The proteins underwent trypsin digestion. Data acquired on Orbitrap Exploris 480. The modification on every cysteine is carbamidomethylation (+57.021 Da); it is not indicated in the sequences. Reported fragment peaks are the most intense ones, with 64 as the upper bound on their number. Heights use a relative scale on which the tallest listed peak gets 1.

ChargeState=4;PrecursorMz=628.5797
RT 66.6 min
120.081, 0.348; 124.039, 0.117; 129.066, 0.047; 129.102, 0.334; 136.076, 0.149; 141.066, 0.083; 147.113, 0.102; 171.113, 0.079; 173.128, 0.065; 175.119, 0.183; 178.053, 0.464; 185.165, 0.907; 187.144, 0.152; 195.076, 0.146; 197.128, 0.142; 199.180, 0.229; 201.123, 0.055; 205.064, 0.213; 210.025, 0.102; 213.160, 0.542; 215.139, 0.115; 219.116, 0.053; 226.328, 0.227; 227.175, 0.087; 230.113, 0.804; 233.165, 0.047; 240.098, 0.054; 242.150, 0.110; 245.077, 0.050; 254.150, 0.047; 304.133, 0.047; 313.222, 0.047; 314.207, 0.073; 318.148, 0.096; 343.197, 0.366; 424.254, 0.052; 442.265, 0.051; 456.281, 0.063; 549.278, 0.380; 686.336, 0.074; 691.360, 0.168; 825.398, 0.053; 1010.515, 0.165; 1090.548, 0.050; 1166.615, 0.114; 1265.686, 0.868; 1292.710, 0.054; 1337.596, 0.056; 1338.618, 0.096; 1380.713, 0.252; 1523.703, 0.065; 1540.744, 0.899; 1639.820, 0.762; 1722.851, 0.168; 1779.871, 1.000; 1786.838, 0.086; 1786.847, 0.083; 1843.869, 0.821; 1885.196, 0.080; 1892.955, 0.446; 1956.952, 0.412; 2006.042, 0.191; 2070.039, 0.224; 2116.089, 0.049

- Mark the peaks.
  175.119 y1 | 549.278 y4 | 686.336 y5 | 1010.515 y8 | 1166.615 y9 | 1265.686 y10 | 1380.713 y11 | 1540.744 y12 | 1639.820 y13 | 1786.847 y14 | 1843.869 y15 | 1956.952 y16 | 2070.039 y17 | 213.160 b2 | 314.207 b3 | 442.265 b4 | 1523.703 y12-NH3 | 1722.851 y14-CH4SO | 1779.871 y15-CH4SO | 1892.955 y16-CH4SO | 2006.042 y17-CH4SO | 1090.548 y18-H2O++ | 424.254 b4-H2O | 185.165 a2 | 171.113 int LG | 187.144 int LT-CO | 197.128 int LT-H2O | 199.180 int LL-CO | 205.064 int GM[Oxidation] | 215.139 int LT | 227.175 int LL | 230.113 int TQ | 242.150 int QL | 304.133 int GM[Oxidation]V | 318.148 int LGM[Oxidation] | 343.197 int LTQ | 456.281 int LTQL | 136.076 imm(Y)

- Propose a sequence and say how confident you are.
  VLTQLLGM[Oxidation]VCDVRPQVHPNYR
Reliability: almost certain